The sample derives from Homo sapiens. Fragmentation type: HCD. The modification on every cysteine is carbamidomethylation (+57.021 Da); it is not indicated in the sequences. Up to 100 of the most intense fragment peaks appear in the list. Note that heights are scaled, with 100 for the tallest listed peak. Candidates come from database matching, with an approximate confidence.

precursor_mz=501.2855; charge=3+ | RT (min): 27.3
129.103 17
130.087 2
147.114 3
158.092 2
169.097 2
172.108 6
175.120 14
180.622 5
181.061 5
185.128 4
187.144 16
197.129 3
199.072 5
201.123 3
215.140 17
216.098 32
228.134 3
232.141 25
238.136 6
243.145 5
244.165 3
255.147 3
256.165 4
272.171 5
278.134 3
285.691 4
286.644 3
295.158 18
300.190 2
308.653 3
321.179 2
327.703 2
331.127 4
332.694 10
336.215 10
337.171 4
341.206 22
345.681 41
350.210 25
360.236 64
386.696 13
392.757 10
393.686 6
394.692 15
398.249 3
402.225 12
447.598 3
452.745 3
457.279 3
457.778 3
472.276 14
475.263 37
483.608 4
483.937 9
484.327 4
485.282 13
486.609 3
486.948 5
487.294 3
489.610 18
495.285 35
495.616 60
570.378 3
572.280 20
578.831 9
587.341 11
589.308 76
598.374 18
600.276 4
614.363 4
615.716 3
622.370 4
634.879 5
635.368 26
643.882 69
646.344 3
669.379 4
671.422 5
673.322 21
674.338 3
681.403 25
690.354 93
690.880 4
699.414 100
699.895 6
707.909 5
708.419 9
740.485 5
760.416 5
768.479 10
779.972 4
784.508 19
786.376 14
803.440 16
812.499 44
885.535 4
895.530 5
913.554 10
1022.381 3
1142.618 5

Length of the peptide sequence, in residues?
It has 13 residues.

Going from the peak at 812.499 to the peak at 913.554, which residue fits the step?
The gap amounts to 101.055; the matching residue is threonine (T) at residue mass 101.048.

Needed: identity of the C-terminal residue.
Arginine [R].

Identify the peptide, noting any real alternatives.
{"(carb)-KANKITITNDKGR": "99%"}

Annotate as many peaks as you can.
158.09 y1-NH3, 172.11 b1, 175.12 y1, 180.62 y3 2+, 187.14 internal IT-CO, 197.13 internal IT-H2O, 215.14 internal IT, 216.10 internal TN, 232.14 y2, 238.14 y4 2+, 243.15 b2, 286.64 y5-NH3 2+, 295.16 y5 2+, 331.13 internal TND, 337.17 y6-NH3 2+, 341.21 b6-H2O 2+, 345.68 y6 2+, 350.21 b6 2+, 360.24 y3, 402.23 y7 2+, 452.75 y8 2+, 457.28 b8 2+, 457.78 b8 2+ 13C, 475.26 y4, 485.28 b4, 495.29 parent-H2O 3+, 495.62 parent-NH3 3+, 572.28 y5-NH3, 589.31 y5, 598.37 b5, 671.42 a6, 673.32 y6-NH3, 681.40 b6-H2O, 690.35 y6, 699.41 b6, 784.51 a7, 803.44 y7, 812.50 b7, 895.53 b8-H2O, 913.55 b8, 1142.62 b10

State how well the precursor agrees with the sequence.
The calculated m/z comes out at 501.2864, for an error of -1.7 ppm.

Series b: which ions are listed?
b1, b2, b4, b5, b6, b7, b8 and b10.

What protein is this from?
Heat shock 70 kDa protein 1A (HSPA1A, P0DMV8), residues 497 to 509 (not unique: other genes encoding it, 2).